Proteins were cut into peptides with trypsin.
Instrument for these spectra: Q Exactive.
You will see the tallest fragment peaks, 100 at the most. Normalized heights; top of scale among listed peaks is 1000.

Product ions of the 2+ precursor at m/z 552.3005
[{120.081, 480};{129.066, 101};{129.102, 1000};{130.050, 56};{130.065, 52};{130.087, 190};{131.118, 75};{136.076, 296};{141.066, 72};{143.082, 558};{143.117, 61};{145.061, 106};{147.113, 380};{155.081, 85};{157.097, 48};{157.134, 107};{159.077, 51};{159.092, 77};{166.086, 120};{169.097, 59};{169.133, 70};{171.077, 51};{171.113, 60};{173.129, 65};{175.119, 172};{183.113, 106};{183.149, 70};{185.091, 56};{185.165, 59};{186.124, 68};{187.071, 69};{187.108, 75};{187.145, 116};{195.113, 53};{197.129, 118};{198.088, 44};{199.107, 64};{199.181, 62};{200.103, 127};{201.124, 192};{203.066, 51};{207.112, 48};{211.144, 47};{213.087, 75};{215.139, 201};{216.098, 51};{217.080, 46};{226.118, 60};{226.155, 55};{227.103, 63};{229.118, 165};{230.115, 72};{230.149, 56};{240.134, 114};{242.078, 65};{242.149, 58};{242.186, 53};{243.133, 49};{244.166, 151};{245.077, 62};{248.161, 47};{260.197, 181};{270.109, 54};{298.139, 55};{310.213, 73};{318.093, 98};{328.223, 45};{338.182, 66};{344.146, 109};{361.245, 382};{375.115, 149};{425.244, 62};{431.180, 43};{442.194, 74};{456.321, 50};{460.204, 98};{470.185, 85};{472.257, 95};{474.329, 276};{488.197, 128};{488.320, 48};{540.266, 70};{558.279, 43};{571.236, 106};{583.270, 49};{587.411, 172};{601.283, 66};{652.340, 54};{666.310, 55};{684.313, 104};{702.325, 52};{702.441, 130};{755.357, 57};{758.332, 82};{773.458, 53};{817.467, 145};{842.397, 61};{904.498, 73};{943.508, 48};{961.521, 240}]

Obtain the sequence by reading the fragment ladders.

The precursor has m/z 552.3005 and charge 2+, which gives a neutral mass of 1102.586 Da.

y ladder as read from the C-terminus, with water plus a proton (19.018) as the base:
y1 147.113: +128.095 = K
y2 260.197: +113.084 = L/I
y3 361.245: +101.048 = T
y4 474.329: +113.084 = L/I
y5 587.411: +113.082 = L/I
y6 702.441: +115.030 = D
y7 817.467: +115.026 = D
y8 904.498: +87.031 = S
y9 961.521: +57.023 = G
Remainder from the last y ion to MH+: 142.07 = possibly A + A

From a start of one proton (1.007), the b ions read from the N-terminal end:
b2 143.082: +142.075 = possibly A + A
b3 200.103: +57.021 = G

Putting the steps together: {142.075}GSDDLLTLK. This is not a full sequence. Leu and Ile weigh the same, so both are written L.

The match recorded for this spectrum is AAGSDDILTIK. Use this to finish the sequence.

AA weighs 142.074, for the gap of 142.075.
Whole peptide: calculated 1102.587 Da, measured 1102.586.

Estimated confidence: 0.99
Interpreted peaks:
- y1+, 147.113
- y2+, 260.197
- y3+, 361.245
- y4+, 474.329
- y5+, 587.411
- y6+, 702.441
- y7+, 817.467
- y8+, 904.498
- y9+, 961.521
- b2+, 143.082
- b3+, 200.103
- y1-H2O+, 129.102
- y1-NH3+, 130.087
- y2-H2O+, 242.186
- y4-H2O+, 456.321
- y9-H2O+, 943.508
- y9-H2O++, 472.257
- int(AGS-H2O), 198.088
- int(AGS), 216.098
- int(ILT-H2O), 310.213
- int(SDD), 318.093
- int(ILT), 328.223
- int(DDI), 344.146
- int(GSDD), 375.115
- int(SDDI), 431.180